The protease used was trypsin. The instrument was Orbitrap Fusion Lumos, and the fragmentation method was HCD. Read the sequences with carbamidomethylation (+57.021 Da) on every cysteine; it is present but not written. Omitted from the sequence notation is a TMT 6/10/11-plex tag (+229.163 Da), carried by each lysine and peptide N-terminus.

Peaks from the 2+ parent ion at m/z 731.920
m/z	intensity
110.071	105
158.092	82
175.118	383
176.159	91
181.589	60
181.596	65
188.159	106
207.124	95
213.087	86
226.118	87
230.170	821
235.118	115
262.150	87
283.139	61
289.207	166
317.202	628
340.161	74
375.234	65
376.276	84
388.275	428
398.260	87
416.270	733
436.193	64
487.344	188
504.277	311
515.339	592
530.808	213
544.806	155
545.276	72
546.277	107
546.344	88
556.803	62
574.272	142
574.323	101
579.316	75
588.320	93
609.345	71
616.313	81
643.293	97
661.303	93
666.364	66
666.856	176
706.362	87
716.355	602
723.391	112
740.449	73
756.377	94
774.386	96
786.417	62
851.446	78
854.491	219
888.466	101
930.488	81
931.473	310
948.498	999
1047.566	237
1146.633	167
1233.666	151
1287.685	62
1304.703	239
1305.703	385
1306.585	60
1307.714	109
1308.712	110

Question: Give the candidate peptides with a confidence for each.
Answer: SVVPQGGPHSLR
Probability correct: 0.99

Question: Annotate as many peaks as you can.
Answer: 948.50 is y9 | 230.17 is cleaved tag | 416.27 is b2 | 317.20 is b1 | 515.34 is b3 | 388.28 is a2 | 175.12 is y1 | 931.47 is y9-NH3 | 1047.57 is y10 | 854.49 is b7 | 487.34 is a3 | 1146.63 is y11 | 289.21 is a1 | 544.81 is b9++ | 574.27 is int. PQGGPH | 235.12 is int. PH | 723.39 is y7 | 110.07 is imm(H) | 207.12 is int. PH-CO | 588.32 is b10++ | 226.12 is int. PQ | 706.36 is y7-NH3 | 398.26 is b2-H2O | 158.09 is y1-NH3 | 930.49 is y9-H2O | 851.45 is y8 | 579.32 is b10-H2O++ | 340.16 is int. PQGG | 740.45 is b5 | 609.35 is y5 | 666.36 is y6 | 375.23 is y3 | 283.14 is int. PQG

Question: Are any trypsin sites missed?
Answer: None present.